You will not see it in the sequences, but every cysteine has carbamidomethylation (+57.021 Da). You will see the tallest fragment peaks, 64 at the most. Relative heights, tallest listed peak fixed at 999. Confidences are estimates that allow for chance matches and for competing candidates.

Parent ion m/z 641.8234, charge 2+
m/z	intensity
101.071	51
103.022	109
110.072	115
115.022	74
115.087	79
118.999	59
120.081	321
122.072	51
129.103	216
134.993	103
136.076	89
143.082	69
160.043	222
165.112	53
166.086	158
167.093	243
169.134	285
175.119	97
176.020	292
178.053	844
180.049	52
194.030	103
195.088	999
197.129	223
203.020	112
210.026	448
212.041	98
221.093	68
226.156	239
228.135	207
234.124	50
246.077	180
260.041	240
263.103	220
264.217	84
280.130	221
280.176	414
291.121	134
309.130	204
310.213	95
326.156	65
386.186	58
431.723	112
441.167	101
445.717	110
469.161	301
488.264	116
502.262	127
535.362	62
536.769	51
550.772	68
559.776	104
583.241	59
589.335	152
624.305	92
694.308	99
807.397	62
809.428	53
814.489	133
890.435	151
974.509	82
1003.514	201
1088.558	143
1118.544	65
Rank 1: GHNCPKPVLNF
Estimated confidence: confident
Mass error: +2.7 ppm; Matched intensity: 43%; Cleavages seen: 7 of 10; Source protein: Probable ATP-dependent RNA helicase DDX5 (DDX5, P17844); Species: Homo sapiens; Observed mass: 1281.632 Da
Identified fragments: 166.086: y1, 280.130: y2, 589.335: y5, 814.489: y7, 974.509: y8, 1088.558: y9, 195.088: b2, 309.130: b3, 469.161: b4, 694.308: b6, 890.435: b8, 445.717: b8^2, 1003.514: b9, 502.262: b9^2, 263.103: y2-NH3, 291.121: b3-H2O, 550.772: b10-NH3^2, 167.093: a2, 441.167: a4, 310.213: PVL internal, 386.186: CPK internal, 535.362: PKPVL internal, 110.072: imm(H), 120.081: imm(F)

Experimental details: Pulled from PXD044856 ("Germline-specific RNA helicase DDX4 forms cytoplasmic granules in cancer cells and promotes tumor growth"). The sample under study is from Homo sapiens. Recorded for this sample: treatment: anti-DDX4 immunoprecipitation; extract: immunoprecipitate. Protease: trypsin. MS2 spectra: HCD, acquired on LTQ Orbitrap Elite.